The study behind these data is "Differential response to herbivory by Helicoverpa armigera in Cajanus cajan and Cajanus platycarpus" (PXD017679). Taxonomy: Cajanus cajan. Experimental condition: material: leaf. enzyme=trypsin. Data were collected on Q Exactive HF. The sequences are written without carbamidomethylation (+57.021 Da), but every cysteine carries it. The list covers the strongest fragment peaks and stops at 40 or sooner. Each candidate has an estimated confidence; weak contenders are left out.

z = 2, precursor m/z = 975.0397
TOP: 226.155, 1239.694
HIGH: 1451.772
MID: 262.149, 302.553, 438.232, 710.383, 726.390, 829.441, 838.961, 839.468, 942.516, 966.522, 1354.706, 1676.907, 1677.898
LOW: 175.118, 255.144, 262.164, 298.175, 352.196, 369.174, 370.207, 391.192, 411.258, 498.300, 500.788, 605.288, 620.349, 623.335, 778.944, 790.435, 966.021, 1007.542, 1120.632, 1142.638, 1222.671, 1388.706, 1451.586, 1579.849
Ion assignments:
1239.694: y11
226.155: int KP
1451.772: y13
829.441: y7
839.468: y15++ 13C
710.383: b7
838.961: y15++
726.390: y13++
942.516: y8
262.149: y2
1677.898: y15 13C
438.232: int PKPD
1676.907: y15
966.522: precursor-NH3++
1354.706: y12
1120.632: b11
498.300: b5
411.258: int PSIL
175.118: y1
255.144: b3-H2O
352.196: b4-H2O
966.021: precursor-H2O++
370.207: b4
1579.849: y14
790.435: y14++
623.335: int PDPSIL
1222.671: y11-NH3
1142.638: y10
620.349: y11++
391.192: y3
1007.542: b10
298.175: int PSI
Proposed sequence: GSKPKPDPSILPIVEESR - 99%
PTMs: none
Backbone bonds with an ion: 11 of 17
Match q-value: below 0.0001
From protein: Peroxisomal fatty acid beta-oxidation multifunctional protein (KK1_013290, A0A151TIU1)
Position in protein: 587-604
Taxon: Cajanus cajan
Observed mass: 1948.065 Da
Residues the ladder does not order: G1-K3, S9-I10, P12-E15